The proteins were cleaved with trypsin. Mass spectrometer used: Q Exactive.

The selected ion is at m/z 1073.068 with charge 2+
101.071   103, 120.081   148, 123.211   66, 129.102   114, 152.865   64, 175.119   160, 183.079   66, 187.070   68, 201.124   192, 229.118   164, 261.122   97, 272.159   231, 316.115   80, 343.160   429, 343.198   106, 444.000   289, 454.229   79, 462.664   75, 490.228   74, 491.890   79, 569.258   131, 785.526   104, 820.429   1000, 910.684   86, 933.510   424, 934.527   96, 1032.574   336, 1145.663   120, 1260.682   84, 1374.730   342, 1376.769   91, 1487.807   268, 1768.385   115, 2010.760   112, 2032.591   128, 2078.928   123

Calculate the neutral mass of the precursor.
2144.121 Da, the result of (m/z minus 1.00728) times 2.

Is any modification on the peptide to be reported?
No.

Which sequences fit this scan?
TGIAEDAINDIVLPYINSAR
Posterior probability: 0.99
Not ruled out: none close

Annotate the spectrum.
m/z 175.119: y1
m/z 187.070: internal-DA
m/z 201.124: internal-DI-CO
m/z 229.118: internal-DI
m/z 261.122: internal-PY
m/z 272.159: b3
m/z 316.115: internal-AED
m/z 343.160: internal-IND
m/z 343.198: b4
m/z 454.229: b5-H2O
m/z 569.258: b6-H2O
m/z 820.429: y7
m/z 933.510: y8
m/z 1032.574: y9
m/z 1145.663: y10
m/z 1260.682: y11
m/z 1374.730: y12
m/z 1487.807: y13

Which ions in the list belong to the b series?
b3 and b4.

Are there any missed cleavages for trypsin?
Missed cleavages: none.

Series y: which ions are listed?
y1, y7, y8, y9, y10, y11, y12 and y13.

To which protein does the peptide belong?
Dipeptidase (FUT82_00965, A0A0B7H1H7, Treponema phagedenis), residues 126 to 145.